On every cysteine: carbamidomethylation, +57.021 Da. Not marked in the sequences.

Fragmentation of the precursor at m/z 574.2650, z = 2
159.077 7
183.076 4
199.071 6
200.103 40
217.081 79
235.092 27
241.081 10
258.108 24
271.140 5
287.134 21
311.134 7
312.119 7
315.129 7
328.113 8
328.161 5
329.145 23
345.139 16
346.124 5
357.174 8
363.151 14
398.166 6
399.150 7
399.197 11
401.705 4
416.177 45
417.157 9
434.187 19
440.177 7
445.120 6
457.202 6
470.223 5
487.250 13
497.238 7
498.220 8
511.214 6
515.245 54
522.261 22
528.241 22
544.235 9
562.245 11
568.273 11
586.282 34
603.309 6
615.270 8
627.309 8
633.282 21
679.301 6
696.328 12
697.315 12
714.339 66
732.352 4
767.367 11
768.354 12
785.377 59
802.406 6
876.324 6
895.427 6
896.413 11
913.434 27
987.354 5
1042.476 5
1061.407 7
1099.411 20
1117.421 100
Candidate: TGQEVAQAQES
Probability: 0.99
Modifications: none | Formula: C45H74N14O21 | Calculated mass: 1146.5153 Da | Backbone bonds with an ion: 9 of 10 | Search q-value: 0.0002 | Source protein: Protein FAM107B (Fam107b, Q3TGF2) | Location: 121-131 | Stretches of unproven order: T1-G2
Peak assignments:
159.077 7 b2
183.076 4 ?
199.071 6 ?
200.103 40 internal AQ
217.081 79 y2-H2O
235.092 27 y2
241.081 10 ?
258.108 24 internal QE
271.140 5 internal AQA
287.134 21 b3
311.134 7 internal AQE-H2O
312.119 7 ?
315.129 7 internal GQE
328.113 8 ?
328.161 5 internal QAQ
329.145 23 internal AQE
345.139 16 y3-H2O
346.124 5 y3-NH3
357.174 8 internal QEV
363.151 14 y3
398.166 6 b4-H2O
399.150 7 b4-NH3
399.197 11 internal AQAQ
401.705 4 ?
416.177 45 b4
417.157 9 y4-NH3
434.187 19 y4
440.177 7 ?
445.120 6 ?
457.202 6 internal QAQE
470.223 5 ?
487.250 13 a5
497.238 7 b5-H2O
498.220 8 b5-NH3
511.214 6 ?
515.245 54 b5
522.261 22 ?
528.241 22 ?
544.235 9 y5-H2O
562.245 11 y5
568.273 11 b6-H2O
586.282 34 b6
603.309 6 ?
615.270 8 y6-H2O
627.309 8 ?
633.282 21 y6
679.301 6 ?
696.328 12 b7-H2O
697.315 12 b7-NH3
714.339 66 b7
732.352 4 y7
767.367 11 b8-H2O
768.354 12 b8-NH3
785.377 59 b8
802.406 6 ?
876.324 6 ?
895.427 6 b9-H2O
896.413 11 b9-NH3
913.434 27 b9
987.354 5 ?
1042.476 5 b10
1061.407 7 ?
1099.411 20 ?
1117.421 100 ?

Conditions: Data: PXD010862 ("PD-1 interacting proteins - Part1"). Sample organism: Mus musculus. Recorded for this sample: material: CD4+ effector T cells; extract: Strep-Tactin affinity purification of PD-1 complexes. Proteins were proteolysed with trypsin. Acquisition instrument: Orbitrap Fusion Lumos. Multiply charged fragments may be listed at their singly charged m/z, since the data were charge-deconvoluted.